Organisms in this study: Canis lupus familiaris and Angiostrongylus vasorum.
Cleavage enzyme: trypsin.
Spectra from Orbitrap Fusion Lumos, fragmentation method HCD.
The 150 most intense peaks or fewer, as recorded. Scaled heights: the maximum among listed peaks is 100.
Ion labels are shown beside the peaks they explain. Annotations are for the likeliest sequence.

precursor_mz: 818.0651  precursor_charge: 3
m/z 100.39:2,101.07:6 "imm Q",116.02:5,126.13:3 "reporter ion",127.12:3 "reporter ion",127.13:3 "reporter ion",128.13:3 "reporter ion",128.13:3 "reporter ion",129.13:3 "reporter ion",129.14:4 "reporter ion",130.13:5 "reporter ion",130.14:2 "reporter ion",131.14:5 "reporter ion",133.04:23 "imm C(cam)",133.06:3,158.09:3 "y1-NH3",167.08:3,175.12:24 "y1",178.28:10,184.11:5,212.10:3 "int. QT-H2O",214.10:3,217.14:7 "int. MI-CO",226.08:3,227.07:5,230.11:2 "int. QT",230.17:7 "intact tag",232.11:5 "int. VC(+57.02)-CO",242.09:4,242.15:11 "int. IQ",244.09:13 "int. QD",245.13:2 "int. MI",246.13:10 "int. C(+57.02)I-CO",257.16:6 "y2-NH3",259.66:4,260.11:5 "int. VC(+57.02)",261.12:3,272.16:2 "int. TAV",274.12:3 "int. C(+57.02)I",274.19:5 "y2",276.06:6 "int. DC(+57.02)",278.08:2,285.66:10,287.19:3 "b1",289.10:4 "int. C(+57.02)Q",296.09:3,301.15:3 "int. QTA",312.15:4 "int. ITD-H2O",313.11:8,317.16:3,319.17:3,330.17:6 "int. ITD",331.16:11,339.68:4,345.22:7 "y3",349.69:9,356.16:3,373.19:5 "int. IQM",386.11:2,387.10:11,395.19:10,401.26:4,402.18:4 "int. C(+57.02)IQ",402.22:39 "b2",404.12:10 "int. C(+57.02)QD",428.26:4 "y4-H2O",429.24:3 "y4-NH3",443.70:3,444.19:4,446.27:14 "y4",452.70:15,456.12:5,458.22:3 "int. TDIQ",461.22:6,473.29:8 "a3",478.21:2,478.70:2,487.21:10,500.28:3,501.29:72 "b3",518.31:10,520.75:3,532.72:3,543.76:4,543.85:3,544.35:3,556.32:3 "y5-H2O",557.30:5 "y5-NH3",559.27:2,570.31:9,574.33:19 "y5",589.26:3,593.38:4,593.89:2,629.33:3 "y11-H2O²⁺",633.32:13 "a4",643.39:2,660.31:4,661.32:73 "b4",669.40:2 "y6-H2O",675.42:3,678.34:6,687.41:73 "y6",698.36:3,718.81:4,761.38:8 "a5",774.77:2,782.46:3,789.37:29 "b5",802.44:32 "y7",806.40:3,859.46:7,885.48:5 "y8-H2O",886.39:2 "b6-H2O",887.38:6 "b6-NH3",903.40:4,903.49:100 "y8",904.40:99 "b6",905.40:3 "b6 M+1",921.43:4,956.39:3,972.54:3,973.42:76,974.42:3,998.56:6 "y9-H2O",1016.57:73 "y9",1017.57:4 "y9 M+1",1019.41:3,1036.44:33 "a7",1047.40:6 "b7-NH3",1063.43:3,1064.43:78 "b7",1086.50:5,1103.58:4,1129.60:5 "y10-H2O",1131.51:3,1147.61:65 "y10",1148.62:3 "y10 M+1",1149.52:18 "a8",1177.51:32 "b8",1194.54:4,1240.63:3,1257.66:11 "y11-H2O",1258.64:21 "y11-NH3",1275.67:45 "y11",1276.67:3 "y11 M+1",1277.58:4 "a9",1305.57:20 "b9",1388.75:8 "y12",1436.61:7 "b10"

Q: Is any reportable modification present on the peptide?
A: Yes, this peptide carries a TMT 6/10/11-plex tag on the N-terminus, carbamidomethylation on C4 and carbamidomethylation on C7.

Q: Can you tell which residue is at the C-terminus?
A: Arginine (R)

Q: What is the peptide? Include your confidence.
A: (+229.16)-GDVC(+57.02)QDC(+57.02)IQMITDIQTAVR, 99%